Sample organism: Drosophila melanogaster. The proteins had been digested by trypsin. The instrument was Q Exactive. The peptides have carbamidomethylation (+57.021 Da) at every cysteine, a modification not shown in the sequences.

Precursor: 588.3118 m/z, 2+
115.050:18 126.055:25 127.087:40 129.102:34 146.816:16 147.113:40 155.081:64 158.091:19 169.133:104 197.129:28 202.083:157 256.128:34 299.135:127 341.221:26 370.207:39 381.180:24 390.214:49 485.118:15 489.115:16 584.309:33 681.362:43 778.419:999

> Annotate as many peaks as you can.
y3 390.214; y5 584.309; y6 681.362; y7 778.419; b2 202.083; b3 299.135; y1-NH3 158.091; b4-NH3 381.180; internal-PV-CO 169.133; internal-PV 197.129

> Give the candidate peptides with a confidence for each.
* SNPVPPPPQSR (99%)